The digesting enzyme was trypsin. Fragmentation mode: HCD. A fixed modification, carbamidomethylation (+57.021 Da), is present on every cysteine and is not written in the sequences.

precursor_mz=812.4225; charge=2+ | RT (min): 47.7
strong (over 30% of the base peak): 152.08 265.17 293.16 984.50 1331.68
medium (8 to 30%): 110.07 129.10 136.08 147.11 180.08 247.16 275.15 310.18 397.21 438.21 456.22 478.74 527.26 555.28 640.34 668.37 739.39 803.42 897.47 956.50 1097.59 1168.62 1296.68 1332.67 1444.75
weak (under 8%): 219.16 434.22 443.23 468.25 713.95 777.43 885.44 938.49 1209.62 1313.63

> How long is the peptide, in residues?
The peptide is 15 residues long.

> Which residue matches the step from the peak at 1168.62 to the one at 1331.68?
They sit 163.06 apart, and that matches tyrosine (Y) (residue mass 163.06).

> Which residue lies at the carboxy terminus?
Lysine [K].

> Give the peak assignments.
147.11 y1 +K, 310.18 y2 +Y, 397.21 y3 +S, 468.25 y4 +A, 555.28 y5 +S, 668.37 y6 +L, 739.39 y7 +A, 897.47 y9 +SA, 984.50 y10 +S, 1097.59 y11 +I, 1168.62 y12 +A, 1331.68 y13 +Y, 1444.75 y14 +I, 180.08 b1 +[+42.0106]-H, 293.16 b2 +I, 456.22 b3 +Y, 527.26 b4 +A, 640.34 b5 +I, 885.44 b8 +SSA, 443.23 b8++, 956.50 b9 +A, 478.74 b9++, 129.10 y1-H2O, 275.15 b2-H2O, 438.21 b3-H2O, 434.22 b8-H2O++, 938.49 b9-H2O, 1209.62 b12-H2O, 152.08 a1, 265.17 a2, 803.42 prec-H2O++, 110.07 imm H, 136.08 imm Y

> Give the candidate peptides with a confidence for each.
[+42.0106]-HIYAISSAALSASYK
Confidence: very high

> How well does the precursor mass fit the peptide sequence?
The calculated m/z comes out at 812.4225, for an error of 0.0 ppm.

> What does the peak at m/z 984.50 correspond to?
The identity of the m/z 984.50 peak is y10: the last 10 residues (SSAALSASYK), charge 1+.

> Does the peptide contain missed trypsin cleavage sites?
No missed sites.

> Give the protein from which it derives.
Apolipoprotein B-100 (APOB, P04114), residues 1838 to 1852.